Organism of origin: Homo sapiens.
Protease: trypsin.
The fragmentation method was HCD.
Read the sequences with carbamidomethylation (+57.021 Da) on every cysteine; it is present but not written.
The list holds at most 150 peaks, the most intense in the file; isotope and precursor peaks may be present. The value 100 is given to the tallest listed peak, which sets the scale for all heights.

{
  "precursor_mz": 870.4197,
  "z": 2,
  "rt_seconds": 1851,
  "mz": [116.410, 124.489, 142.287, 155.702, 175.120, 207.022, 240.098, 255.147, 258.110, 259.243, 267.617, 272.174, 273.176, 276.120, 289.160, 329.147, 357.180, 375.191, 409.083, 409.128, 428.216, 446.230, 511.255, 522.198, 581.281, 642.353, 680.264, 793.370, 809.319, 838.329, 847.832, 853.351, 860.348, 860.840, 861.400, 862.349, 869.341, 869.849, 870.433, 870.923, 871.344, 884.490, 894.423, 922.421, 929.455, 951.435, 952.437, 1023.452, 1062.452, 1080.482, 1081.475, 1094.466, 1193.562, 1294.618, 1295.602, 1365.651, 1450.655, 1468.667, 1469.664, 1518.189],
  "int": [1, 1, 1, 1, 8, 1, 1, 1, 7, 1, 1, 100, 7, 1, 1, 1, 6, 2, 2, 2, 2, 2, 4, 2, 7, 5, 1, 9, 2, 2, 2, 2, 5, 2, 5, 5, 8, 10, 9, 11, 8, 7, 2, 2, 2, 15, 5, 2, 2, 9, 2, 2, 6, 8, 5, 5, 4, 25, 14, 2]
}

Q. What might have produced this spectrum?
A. SSTVATLQ[+0.9840]GTPDHGDPR (0.99)

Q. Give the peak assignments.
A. 175.120 [y(1)] | 255.147 [y(2)-NH3] | 258.110 [b(3)-H2O] | 272.174 [y(2)] | 273.176 [y(2) iso1] | 276.120 [b(3)] | 357.180 [b(4)-H2O] | 375.191 [b(4)] | 428.216 [b(5)-H2O] | 446.230 [b(5)] | 522.198 [internal PDHGD] | 581.281 [y(5)] | 642.353 [b(7)-H2O] | 793.370 [y(7)] | 894.423 [y(8)] | 929.455 [b(10)-H2O] | 951.435 [y(9)] | 952.437 [y(9) iso1] | 1080.482 [y(10)] | 1081.475 [y(10) iso1] | 1193.562 [y(11)] | 1294.618 [y(12)] | 1365.651 [y(13)] | 1450.655 [b(15)-H2O] | 1468.667 [b(15)] | 1469.664 [b(15) iso1]

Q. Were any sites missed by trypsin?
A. Missed cleavages: none.

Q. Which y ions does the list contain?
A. y1, y2, y5, y7, y8, y9, y10, y11, y12 and y13.